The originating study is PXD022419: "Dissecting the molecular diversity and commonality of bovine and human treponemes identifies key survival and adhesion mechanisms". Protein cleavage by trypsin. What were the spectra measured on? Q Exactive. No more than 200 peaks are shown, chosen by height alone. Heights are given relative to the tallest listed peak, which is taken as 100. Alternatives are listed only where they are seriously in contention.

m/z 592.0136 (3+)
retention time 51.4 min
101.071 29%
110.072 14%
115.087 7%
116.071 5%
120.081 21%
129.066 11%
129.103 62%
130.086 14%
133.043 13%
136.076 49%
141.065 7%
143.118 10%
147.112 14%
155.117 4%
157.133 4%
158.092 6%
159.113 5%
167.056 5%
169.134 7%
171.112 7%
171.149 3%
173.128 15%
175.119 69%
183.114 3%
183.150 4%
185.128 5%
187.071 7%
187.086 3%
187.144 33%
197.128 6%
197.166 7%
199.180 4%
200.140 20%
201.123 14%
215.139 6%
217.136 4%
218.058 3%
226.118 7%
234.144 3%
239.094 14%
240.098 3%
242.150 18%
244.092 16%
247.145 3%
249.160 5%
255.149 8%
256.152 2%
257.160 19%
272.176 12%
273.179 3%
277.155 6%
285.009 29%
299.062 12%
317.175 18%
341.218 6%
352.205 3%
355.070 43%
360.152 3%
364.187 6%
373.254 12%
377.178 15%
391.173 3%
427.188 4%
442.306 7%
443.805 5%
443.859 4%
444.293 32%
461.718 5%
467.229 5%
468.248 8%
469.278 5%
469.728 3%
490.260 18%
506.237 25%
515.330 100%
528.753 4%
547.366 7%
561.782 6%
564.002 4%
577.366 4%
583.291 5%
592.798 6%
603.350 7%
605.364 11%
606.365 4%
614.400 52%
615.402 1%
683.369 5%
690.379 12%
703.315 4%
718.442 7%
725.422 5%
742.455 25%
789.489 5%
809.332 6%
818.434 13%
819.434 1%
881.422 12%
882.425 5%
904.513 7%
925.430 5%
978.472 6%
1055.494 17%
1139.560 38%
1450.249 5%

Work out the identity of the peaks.
175.12 y_1 +R
373.25 y_3 +VV
444.29 y_4 +A
515.33 y_5 +A
614.40 y_6 +V
742.46 y_7 +Q
442.31 b_4
605.36 b_5 +Y
718.44 b_6 +L
789.49 b_7 +A
904.51 b_8 +D
158.09 y_1-17
257.16 y_2-17
725.42 y_7-17
242.15 int. VAA
341.22 int. VAAV
364.19 int. TVY
101.07 imm(Q)
136.08 imm(Y)
606.37 b_5+i
615.40 y_6+i

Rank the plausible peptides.
1. KITVYLADQQVAAVVR	0.99

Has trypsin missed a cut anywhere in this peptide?
Yes, 1: after K1.

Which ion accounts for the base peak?
Ion y_5 is the peak at m/z 515.330: the last 5 residues (AAVVR), charge 1+.